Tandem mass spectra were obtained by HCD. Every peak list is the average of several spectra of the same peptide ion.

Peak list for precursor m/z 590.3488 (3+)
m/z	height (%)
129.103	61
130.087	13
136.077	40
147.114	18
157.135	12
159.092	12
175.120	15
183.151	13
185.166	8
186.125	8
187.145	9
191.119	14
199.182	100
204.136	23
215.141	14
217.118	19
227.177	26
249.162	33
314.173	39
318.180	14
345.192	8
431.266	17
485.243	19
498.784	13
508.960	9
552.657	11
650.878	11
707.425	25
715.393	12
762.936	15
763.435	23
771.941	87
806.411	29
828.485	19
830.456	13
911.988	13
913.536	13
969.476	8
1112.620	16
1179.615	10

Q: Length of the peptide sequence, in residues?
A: 15 residues in total.

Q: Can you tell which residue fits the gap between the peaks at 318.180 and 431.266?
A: The separation is 113.086, consistent with leucine or isoleucine (L/I) at residue mass 113.084.

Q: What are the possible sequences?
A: LIELKRPIPYDLNGK
Conf.: 99%

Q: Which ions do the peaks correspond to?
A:
  199.182 a2
  771.941 y13^2
  129.103 y1-H2O
  136.077 imm(Y)
  806.411 y7
  227.177 b2
  707.425 y12^2
  763.435 y13-NH3^2
  204.136 y2
  828.485 y14^2
  147.114 y1
  431.266 y4
  762.936 y13-H2O^2
  318.180 y3
  130.087 y1-NH3
  650.878 y11^2
  552.657 y14^3
  186.125 y2-H2O